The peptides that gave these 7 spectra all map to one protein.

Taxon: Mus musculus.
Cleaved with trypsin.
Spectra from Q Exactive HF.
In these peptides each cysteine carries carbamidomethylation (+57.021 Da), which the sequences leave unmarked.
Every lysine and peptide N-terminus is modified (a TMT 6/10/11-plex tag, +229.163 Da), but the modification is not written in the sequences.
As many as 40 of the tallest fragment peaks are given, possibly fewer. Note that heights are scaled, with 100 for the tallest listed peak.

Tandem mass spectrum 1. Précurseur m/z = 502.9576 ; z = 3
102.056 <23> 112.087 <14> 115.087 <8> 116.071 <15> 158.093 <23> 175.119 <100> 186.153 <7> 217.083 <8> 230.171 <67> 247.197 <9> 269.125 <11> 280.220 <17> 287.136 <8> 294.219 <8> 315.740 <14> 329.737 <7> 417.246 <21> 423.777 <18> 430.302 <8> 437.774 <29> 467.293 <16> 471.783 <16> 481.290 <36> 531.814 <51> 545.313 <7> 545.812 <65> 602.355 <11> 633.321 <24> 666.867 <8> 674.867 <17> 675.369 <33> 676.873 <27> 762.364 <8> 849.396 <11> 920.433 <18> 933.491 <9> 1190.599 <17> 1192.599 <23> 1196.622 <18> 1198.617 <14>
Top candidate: KASESELER
Assignment confidence: 0.99
Close rivals: -
What each peak is: imm. E at 102.056, imm. R-NH3 at 112.087, y1-NH3 at 158.093, y1 at 175.119, internal-SE at 217.083, whole tag at 230.171, y2-NH3 at 287.136, b1^2 at 294.219, b2^2 at 329.737, y3 at 417.246, b4^2 at 437.774, b5^2 at 481.290, b6^2 at 545.812, b7^2 at 602.355, y5 at 633.321, y6 at 762.364, y7 at 849.396, y8 at 920.433

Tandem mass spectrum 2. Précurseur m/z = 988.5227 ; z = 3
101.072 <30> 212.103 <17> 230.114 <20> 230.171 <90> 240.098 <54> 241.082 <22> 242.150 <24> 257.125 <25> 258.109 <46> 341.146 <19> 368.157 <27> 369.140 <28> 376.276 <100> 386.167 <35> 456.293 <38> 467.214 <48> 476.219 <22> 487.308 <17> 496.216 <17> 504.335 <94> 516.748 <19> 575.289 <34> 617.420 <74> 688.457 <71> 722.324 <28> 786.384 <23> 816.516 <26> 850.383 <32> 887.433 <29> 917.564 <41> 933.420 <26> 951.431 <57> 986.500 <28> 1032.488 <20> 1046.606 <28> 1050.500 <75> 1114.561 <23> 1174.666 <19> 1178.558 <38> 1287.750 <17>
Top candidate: SEEM(ox)QTVQQEQILQETQALQK
Assignment confidence: 0.99
Close rivals: -
What each peak is: imm. Q at 101.072, internal-QT-H2O at 212.103, internal-QT at 230.114, whole tag at 230.171, internal-QE-H2O at 240.098, internal-QI at 242.150, internal-QQ at 257.125, internal-QE at 258.109, internal-QQE-H2O at 368.157, y1 at 376.276, internal-QQE at 386.167, internal-M(ox)QTV at 476.219, y2-NH3 at 487.308, y2 at 504.335, b3 at 575.289, y3 at 617.420, y4 at 688.457, b4 at 722.324, b5-CH4SO at 786.384, y5 at 816.516, b5 at 850.383, b6-CH4SO at 887.433, y6 at 917.564, b6-H2O at 933.420, b6 at 951.431, b7-CH4SO at 986.500, b7-H2O at 1032.488, y7 at 1046.606, b7 at 1050.500, b8-CH4SO at 1114.561, y8 at 1174.666, b8 at 1178.558, y9 at 1287.750

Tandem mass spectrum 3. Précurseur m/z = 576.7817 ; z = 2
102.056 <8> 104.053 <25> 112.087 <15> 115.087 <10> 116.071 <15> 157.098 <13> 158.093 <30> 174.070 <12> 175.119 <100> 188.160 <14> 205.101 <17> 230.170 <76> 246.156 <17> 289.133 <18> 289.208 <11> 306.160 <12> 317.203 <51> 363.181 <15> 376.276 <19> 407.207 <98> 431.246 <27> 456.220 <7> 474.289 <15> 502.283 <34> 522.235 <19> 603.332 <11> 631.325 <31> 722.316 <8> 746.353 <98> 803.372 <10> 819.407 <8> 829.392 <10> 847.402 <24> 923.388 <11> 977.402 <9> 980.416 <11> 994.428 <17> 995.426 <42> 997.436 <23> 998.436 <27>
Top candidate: SNAEDTMR
Assignment confidence: 0.99
Close rivals: -
What each peak is: imm. E at 102.056, imm. M at 104.053, imm. R-NH3 at 112.087, y1-NH3 at 158.093, y1 at 175.119, whole tag at 230.170, y2-NH3 at 289.133, a1 at 289.208, y2 at 306.160, b1 at 317.203, y3 at 407.207, b2 at 431.246, a3 at 474.289, b3 at 502.283, y4 at 522.235, a4 at 603.332, b4 at 631.325, y6 at 722.316, b5 at 746.353, a6 at 819.407, b6-H2O at 829.392, b6 at 847.402

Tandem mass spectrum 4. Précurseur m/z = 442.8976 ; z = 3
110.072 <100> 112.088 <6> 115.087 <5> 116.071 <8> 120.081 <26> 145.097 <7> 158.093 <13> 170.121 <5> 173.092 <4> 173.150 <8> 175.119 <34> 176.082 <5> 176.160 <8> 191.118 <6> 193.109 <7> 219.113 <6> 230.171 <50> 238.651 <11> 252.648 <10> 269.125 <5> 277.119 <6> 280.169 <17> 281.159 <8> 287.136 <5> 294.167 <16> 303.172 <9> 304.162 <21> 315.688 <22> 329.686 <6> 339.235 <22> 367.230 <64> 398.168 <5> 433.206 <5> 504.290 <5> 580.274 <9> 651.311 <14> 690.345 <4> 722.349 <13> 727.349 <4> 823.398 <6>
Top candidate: HHTAAFEER
Assignment confidence: 0.99
Close rivals: -
What each peak is: imm. H at 110.072, imm. R-NH3 at 112.088, imm. F at 120.081, internal-TA-CO at 145.097, y1-NH3 at 158.093, internal-TA at 173.092, y1 at 175.119, internal-AF-CO at 191.118, internal-AF at 219.113, whole tag at 230.171, b2^2 at 252.648, internal-FE at 277.119, y2-NH3 at 287.136, b3-H2O^2 at 294.167, b3^2 at 303.172, y2 at 304.162, b4-H2O^2 at 329.686, a1 at 339.235, b1 at 367.230, y3 at 433.206, b2 at 504.290, y4 at 580.274, y5 at 651.311, y6 at 722.349, y7 at 823.398

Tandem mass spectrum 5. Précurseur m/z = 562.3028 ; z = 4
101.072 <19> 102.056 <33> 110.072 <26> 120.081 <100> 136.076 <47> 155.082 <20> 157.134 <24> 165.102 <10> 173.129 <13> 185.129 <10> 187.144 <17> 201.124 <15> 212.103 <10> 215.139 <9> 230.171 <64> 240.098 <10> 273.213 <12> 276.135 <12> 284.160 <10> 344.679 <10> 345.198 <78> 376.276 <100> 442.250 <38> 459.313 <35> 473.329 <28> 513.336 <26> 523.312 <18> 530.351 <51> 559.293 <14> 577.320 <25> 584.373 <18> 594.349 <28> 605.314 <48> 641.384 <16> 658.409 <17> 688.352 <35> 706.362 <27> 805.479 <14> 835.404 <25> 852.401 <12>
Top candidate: DPYTEQTISLFQAM(ox)K
Assignment confidence: 0.99
Close rivals: -
What each peak is: imm. Q at 101.072, imm. E at 102.056, imm. F at 120.081, imm. Y at 136.076, internal-IS-CO at 173.129, internal-TI-CO at 187.144, internal-IS at 201.124, internal-TI at 215.139, whole tag at 230.171, internal-FQ at 276.135, b1 at 345.198, y1 at 376.276, b2 at 442.250, y2-CH4SO at 459.313, y2 at 523.312, y3-CH4SO at 530.351, a3 at 577.320, y3 at 594.349, b3 at 605.314, y4-CH4SO at 658.409, b4-H2O at 688.352, b4 at 706.362, y5-CH4SO at 805.479, b5 at 835.404

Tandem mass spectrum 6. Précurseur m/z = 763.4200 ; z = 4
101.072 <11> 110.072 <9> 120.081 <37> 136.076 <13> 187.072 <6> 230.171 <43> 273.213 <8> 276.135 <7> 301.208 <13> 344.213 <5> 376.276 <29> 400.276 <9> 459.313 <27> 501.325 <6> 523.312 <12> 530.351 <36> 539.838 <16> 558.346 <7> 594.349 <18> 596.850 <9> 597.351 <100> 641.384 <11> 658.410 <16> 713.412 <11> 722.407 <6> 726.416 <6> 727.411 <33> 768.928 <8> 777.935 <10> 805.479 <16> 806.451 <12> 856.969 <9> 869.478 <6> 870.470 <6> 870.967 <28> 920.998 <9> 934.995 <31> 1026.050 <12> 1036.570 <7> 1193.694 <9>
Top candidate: AVTGYKDPYTGEQISLFQAM(ox)K
Assignment confidence: 0.99
Close rivals: -
What each peak is: imm. Q at 101.072, imm. F at 120.081, imm. Y at 136.076, internal-GE at 187.072, whole tag at 230.171, a1 at 273.213, internal-FQ at 276.135, b1 at 301.208, y1 at 376.276, b2 at 400.276, y2-CH4SO at 459.313, b3 at 501.325, y2 at 523.312, a4 at 530.351, b6^2 at 539.838, b4 at 558.346, y3 at 594.349, b7^2 at 597.351, y4-CH4SO at 658.410, y4 at 722.407, b9^2 at 727.411, b10-H2O^2 at 768.928, b10^2 at 777.935, y5-CH4SO at 805.479, b11^2 at 806.451, y5 at 869.478, b12^2 at 870.967, b13^2 at 934.995, b15-H2O^2 at 1026.050, b7 at 1193.694

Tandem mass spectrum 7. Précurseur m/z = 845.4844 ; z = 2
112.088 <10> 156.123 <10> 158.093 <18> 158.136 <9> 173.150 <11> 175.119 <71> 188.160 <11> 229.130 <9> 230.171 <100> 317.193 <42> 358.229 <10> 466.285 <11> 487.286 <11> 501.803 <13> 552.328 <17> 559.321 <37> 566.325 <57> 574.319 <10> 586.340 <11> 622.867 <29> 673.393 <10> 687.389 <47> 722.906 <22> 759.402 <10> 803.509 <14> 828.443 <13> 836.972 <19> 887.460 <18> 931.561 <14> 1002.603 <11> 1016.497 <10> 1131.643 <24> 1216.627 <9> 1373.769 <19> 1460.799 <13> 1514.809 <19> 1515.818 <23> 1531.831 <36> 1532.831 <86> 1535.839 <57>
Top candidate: SKEQAELEAAR
Assignment confidence: 0.98
Close rivals: -
What each peak is: imm. R-NH3 at 112.088, y1-NH3 at 158.093, y1 at 175.119, y2-NH3 at 229.130, whole tag at 230.171, y3 at 317.193, b5^2 at 501.803, y5 at 559.321, b6^2 at 566.325, b7^2 at 622.867, b8^2 at 687.389, b9^2 at 722.906, y7 at 759.402, b3 at 803.509, p-NH3^2 at 836.972, y8 at 887.460, b4 at 931.561, b5 at 1002.603, y9 at 1016.497, b6 at 1131.643, b8 at 1373.769

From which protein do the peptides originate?
Plectin (Plec, Q9QXS1).